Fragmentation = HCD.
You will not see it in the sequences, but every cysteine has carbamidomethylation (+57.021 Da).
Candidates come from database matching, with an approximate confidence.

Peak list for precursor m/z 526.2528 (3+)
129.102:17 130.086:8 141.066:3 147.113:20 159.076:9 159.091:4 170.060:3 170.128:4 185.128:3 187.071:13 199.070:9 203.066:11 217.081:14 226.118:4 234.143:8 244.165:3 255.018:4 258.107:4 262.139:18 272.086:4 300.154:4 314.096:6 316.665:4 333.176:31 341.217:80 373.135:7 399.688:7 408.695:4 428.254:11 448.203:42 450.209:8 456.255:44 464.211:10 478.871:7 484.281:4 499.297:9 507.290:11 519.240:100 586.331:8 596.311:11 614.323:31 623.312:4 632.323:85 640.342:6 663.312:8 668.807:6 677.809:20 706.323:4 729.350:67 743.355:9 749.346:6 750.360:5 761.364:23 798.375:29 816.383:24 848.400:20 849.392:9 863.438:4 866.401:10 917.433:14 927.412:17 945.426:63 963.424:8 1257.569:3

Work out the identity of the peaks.
y1 +K	147.113
y2 +D	262.139
y3 +A	333.176
y4 +D	448.203
y5 +A	519.240
y6 +L	632.323
y6++	316.665
y7 +E	761.364
y8 +S	848.400
y9 +D	963.424
b4	456.255
b6 +AS	614.323
b7 +D	729.350
b8 +S	816.383
b8++	408.695
b9 +E	945.426
y1-H2O	129.102
y1-NH3	130.086
y7-H2O	743.355
b6-H2O	596.311
b8-H2O	798.375
b8-H2O++	399.688
b9-H2O	927.412
b9-H2O++	464.211
a6	586.331
a9	917.433
int. AS-H2O	141.066
int. AS	159.076
int. LA	185.128
int. GE	187.071
int. SE-H2O	199.070
int. SD	203.066
int. SE	217.081
int. GEA	258.107
int. LGE	300.154
int. ADAD	373.135

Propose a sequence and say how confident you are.
RLGEASDSELADADK [0.99]